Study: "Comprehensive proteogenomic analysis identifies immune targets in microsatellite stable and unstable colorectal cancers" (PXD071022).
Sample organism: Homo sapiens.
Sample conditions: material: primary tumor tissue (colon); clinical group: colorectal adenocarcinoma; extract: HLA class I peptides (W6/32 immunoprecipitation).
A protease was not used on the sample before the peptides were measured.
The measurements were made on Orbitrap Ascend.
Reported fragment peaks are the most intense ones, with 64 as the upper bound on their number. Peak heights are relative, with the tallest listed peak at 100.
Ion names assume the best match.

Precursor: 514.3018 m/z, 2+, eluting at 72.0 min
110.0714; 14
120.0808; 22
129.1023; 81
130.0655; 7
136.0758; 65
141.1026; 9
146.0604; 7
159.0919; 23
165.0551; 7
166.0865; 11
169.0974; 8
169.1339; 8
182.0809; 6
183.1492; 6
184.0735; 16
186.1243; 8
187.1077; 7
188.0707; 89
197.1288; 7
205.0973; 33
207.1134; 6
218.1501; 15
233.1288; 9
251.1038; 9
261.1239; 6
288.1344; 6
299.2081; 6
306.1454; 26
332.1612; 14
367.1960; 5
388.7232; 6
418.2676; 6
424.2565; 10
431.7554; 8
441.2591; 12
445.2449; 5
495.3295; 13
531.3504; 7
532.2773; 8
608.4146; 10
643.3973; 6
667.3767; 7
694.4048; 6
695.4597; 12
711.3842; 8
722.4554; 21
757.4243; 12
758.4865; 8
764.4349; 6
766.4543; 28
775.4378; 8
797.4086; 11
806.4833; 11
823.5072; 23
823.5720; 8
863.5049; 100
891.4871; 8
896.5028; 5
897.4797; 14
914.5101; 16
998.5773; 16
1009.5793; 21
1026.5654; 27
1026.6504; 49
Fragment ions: y1 at 205.0973; y2 at 306.1454; y8 at 914.5101; b3 at 299.2081; b5 at 495.3295; b6 at 608.4146; b7 at 722.4554; b8 at 823.5072; y2-H2O at 288.1344; y6-H2O at 711.3842; y8-H2O at 896.5028; y8-NH3 at 897.4797; b8-NH3 at 806.4833; internal PVLN at 424.2565; imm W at 159.0919
Hits:
#1 LGKPVLNTW 0.99
Formula: C49H78N12O12; Calculated monoisotopic mass: 1026.5862 Da; Explained intensity: 21%; Cleavages seen: 6 of 8; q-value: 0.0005; Protein match: Adhesion G protein-coupled receptor F5 (ADGRF5, Q8IZF2); Taxon: Homo sapiens; Observed mass: 1026.589 Da